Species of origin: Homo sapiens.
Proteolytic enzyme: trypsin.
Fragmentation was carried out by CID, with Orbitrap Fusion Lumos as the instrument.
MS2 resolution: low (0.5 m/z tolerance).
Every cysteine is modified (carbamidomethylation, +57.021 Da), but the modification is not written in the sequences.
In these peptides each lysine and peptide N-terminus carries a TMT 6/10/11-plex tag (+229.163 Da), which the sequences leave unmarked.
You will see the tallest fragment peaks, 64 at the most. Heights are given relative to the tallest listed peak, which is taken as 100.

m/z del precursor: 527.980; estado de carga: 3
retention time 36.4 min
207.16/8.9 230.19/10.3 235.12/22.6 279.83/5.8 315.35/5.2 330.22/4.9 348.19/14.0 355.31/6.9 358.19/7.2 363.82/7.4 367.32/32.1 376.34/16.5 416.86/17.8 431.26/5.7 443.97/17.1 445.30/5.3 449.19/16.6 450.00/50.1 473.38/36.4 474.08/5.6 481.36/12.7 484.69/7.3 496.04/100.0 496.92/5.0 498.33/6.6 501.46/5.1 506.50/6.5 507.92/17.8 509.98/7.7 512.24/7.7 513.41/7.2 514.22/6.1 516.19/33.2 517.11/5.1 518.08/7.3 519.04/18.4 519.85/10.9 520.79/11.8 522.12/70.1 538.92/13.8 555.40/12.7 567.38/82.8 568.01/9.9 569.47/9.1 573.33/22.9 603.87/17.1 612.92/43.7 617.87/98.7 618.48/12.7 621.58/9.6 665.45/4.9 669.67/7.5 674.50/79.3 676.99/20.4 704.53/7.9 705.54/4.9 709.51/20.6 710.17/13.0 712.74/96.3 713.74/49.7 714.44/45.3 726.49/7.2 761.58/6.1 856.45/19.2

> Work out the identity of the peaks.
376.34: y1
473.38: y2
315.35: y3++
726.49: y4
363.82: y4++
569.47: y8++
612.92: y9++
358.19: b1
445.30: b2
516.19: b3
573.33: b4
856.45: b6
709.51: y4-NH3
498.33: b3-H2O
330.22: a1
555.40: b8++ or b4-H2O
603.87: b9++ or y9-H2O++
522.12: p-H2O+++
517.11: b3 13C

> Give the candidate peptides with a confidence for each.
QSAGPWPRPK - 99%

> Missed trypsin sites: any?
Zero missed sites.

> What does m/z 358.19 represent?
Ion: b1. m/z: 358.19. Corresponds to the first residue (Q), charge 1+.